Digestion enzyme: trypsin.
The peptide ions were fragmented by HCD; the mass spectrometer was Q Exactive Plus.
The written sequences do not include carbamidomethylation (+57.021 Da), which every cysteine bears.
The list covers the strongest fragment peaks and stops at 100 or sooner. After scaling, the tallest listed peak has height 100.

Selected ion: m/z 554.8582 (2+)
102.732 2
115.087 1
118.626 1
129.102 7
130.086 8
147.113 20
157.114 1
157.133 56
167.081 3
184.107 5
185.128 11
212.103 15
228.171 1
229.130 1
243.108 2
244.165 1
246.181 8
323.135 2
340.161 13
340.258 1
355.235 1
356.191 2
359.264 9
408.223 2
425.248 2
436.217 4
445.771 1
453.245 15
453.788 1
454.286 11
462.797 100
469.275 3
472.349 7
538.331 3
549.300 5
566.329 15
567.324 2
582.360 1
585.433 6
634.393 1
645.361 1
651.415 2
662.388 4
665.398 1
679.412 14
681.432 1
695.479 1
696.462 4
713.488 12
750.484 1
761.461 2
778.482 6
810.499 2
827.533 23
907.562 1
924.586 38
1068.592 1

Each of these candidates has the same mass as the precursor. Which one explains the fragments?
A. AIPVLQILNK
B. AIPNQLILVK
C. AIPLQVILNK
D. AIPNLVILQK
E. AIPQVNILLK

The answer is B.

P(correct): 0.99
Annotated peaks: 129.102 -> y1-H2O, 130.086 -> y1-NH3, 147.113 -> y1, 157.133 -> a2, 184.107 -> internal-PN-CO, 185.128 -> b2, 212.103 -> internal-PN, 228.171 -> y2-H2O, 243.108 -> internal-NQ, 246.181 -> y2, 340.161 -> internal-PNQ, 340.258 -> internal-LIL, 355.235 -> internal-QLI, 356.191 -> internal-NQL, 359.264 -> y3, 453.245 -> internal-IPNQ, 454.286 -> y8-NH3^2, 462.797 -> y8^2, 469.275 -> internal-NQLI, 472.349 -> y4, 566.329 -> internal-PNQLI, 585.433 -> y5, 679.412 -> internal-PNQLIL, 696.462 -> y6-NH3, 713.488 -> y6, 827.533 -> y7, 907.562 -> y8-NH3, 924.586 -> y8